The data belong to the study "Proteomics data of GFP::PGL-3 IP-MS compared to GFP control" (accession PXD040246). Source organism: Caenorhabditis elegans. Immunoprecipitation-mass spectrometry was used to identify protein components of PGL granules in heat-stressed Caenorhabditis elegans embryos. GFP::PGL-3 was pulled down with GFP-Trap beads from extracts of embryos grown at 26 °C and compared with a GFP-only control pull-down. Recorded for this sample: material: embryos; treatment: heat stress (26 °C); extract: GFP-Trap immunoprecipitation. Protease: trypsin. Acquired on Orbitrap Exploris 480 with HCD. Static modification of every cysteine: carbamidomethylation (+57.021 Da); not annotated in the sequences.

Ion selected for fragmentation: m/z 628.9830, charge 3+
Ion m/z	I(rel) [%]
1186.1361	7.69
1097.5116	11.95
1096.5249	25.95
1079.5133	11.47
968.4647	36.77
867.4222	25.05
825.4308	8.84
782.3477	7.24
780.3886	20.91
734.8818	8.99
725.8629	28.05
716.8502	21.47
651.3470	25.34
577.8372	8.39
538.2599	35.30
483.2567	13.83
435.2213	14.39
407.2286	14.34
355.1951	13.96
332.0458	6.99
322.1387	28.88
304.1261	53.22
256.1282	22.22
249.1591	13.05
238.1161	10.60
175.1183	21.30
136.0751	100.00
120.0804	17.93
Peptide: ASYIPGTVQTSELSFER
How sure: high, 99%
Formula: C83H129N21O29
Monoisotopic mass: 1883.9265 Da
Explained intensity: 86%
Bonds covered: 9 of 16
Precursor neutral mass: 1883.927 Da
Matched peaks: immonium F (120.08); immonium Y (136.08); y1 (175.12); int(PGT-H2O) (238.12); int(PGT) (256.13); b3-H2O (304.13); b3 (322.14); int(PGTV) (355.20); a4 (407.23); b4 (435.22); int(PGTVQ) (483.26); y4 (538.26); y5 (651.35); y13-H2O++ (716.85); y13++ (725.86); y6 (780.39); y7 (867.42); y8 (968.46); y9 (1096.52)